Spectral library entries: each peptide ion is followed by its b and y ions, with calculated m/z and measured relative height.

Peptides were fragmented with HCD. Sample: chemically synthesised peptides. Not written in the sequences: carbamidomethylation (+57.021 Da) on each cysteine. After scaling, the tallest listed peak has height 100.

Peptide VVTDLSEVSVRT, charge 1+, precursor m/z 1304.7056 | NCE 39
mz 199.144 abund 72 b(2)
mz 276.167 abund 17 y(2)
mz 300.192 abund 15 b(3)
mz 375.235 abund 12 y(3)
mz 415.219 abund 72 b(4)
mz 462.267 abund 15 y(4)
mz 528.303 abund 26 b(5)
mz 561.336 abund 40 y(5)
mz 615.335 abund 11 b(6)
mz 690.378 abund 9 y(6)
mz 744.377 abund 16 b(7)
mz 777.410 abund 9 y(7)
mz 843.446 abund 6 b(8)
mz 890.494 abund 100 y(8)
mz 1005.521 abund 11 y(9)
mz 1185.647 abund 18 b(11)

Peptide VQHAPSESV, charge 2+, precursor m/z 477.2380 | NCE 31
mz 118.086 abund 57 y(1)
mz 205.118 abund 100 y(2)
mz 228.134 abund 7 b(2)
mz 267.145 abund 2 b(5)²⁺
mz 310.661 abund 5 b(6)²⁺
mz 334.161 abund 2 y(3)
mz 365.193 abund 51 b(3)
mz 375.182 abund 6 b(7)²⁺
mz 418.698 abund 6 b(8)²⁺
mz 436.230 abund 94 b(4)
mz 518.246 abund 8 y(5)
mz 533.283 abund 3 b(5)
mz 589.283 abund 2 y(6)
mz 620.315 abund 14 b(6)
mz 726.342 abund 2 y(7)
mz 749.358 abund 29 b(7)
mz 836.390 abund 18 b(8)
mz 854.400 abund 2 y(8)

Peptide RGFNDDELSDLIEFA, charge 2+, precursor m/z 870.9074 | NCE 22
mz 237.123 abund 43 y(2)
mz 366.166 abund 24 y(3)
mz 474.215 abund 3 b(8)²⁺
mz 479.250 abund 6 y(4)
mz 575.244 abund 25 b(10)²⁺
mz 590.268 abund 1 b(5)
mz 592.334 abund 2 y(5)
mz 631.786 abund 64 b(11)²⁺
mz 688.328 abund 70 b(12)²⁺
mz 707.361 abund 1 y(6)
mz 752.849 abund 100 b(13)²⁺
mz 794.393 abund 2 y(7)
mz 826.384 abund 23 b(14)²⁺
mz 834.338 abund 4 b(7)
mz 947.422 abund 10 b(8)
mz 1034.454 abund 7 b(9)
mz 1149.481 abund 21 b(10)
mz 1262.565 abund 32 b(11)
mz 1375.649 abund 38 b(12)
mz 1504.691 abund 26 b(13)

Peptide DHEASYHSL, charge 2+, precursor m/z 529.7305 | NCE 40
mz 110.071 abund 100 imm(H)
mz 132.102 abund 4 y(1)
mz 219.134 abund 6 y(2)
mz 253.093 abund 63 b(2)
mz 356.193 abund 11 y(3)
mz 382.136 abund 21 b(3)
mz 420.667 abund 3 b(7)²⁺
mz 453.173 abund 11 b(4)
mz 464.183 abund 2 b(8)²⁺
mz 519.256 abund 1 y(4)
mz 540.205 abund 10 b(5)
mz 677.325 abund 3 y(6)
mz 703.268 abund 6 b(6)
mz 806.368 abund 3 y(7)

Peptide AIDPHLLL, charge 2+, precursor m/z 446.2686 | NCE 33
mz 132.102 abund 23 y(1)
mz 185.128 abund 47 b(2)
mz 245.186 abund 7 y(2)
mz 267.637 abund 1 b(5)²⁺
mz 300.155 abund 10 b(3)
mz 358.270 abund 3 y(3)
mz 495.329 abund 51 y(4)
mz 534.267 abund 13 b(5)
mz 592.382 abund 100 y(5)
mz 647.351 abund 12 b(6)
mz 707.409 abund 19 y(6)
mz 760.435 abund 3 b(7)
mz 820.493 abund 1 y(7)

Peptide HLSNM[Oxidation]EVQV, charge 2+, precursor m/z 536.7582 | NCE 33
mz 118.086 abund 11 y(1)
mz 246.145 abund 21 y(2)
mz 251.150 abund 19 b(2)
mz 300.134 abund 39 b(5)²⁺
mz 338.182 abund 4 b(3)
mz 345.213 abund 1 y(3)
mz 364.655 abund 25 b(6)²⁺
mz 414.189 abund 2 b(7)²⁺
mz 452.225 abund 25 b(4)
mz 599.261 abund 38 b(5)
mz 728.303 abund 100 b(6)
mz 827.372 abund 40 b(7)
mz 955.430 abund 8 b(8)

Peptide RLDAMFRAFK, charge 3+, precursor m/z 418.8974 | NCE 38
mz 147.113 abund 17 y(1)
mz 270.192 abund 9 b(2)
mz 294.181 abund 5 y(2)
mz 385.219 abund 100 b(3)
mz 445.737 abund 58 b(7)²⁺
mz 456.257 abund 45 b(4)
mz 481.255 abund 8 b(8)²⁺
mz 521.319 abund 3 y(4)
mz 554.790 abund 4 b(9)²⁺
mz 587.297 abund 24 b(5)
mz 668.388 abund 19 y(5)
mz 734.365 abund 14 b(6)

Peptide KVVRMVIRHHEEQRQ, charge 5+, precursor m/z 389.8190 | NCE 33
mz 147.076 abund 36 y(1)
mz 303.178 abund 52 y(2)
mz 373.903 abund 5 b(9)³⁺
mz 413.694 abund 37 y(6)²⁺
mz 413.770 abund 8 b(7)²⁺
mz 431.236 abund 100 y(3)
mz 491.821 abund 20 b(8)²⁺
mz 540.283 abund 13 y(12)³⁺
mz 548.303 abund 9 b(13)³⁺
mz 560.279 abund 79 y(4)
mz 573.306 abund 32 y(13)³⁺
mz 616.816 abund 7 y(9)²⁺
mz 689.321 abund 44 y(5)

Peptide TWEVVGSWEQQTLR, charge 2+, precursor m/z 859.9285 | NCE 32
mz 175.119 abund 8 y(1)
mz 288.134 abund 58 b(2)
mz 288.203 abund 3 y(2)
mz 389.251 abund 6 y(3)
mz 417.177 abund 57 b(3)
mz 516.245 abund 18 b(4)
mz 517.309 abund 4 y(4)
mz 602.309 abund 1 y(10)²⁺
mz 615.314 abund 2 b(5)
mz 645.368 abund 12 y(5)
mz 774.410 abund 15 y(6)
mz 960.490 abund 16 y(7)
mz 1047.522 abund 21 y(8)
mz 1104.543 abund 100 y(9)
mz 1203.612 abund 62 y(10)
mz 1302.680 abund 26 y(11)
mz 1431.723 abund 24 y(12)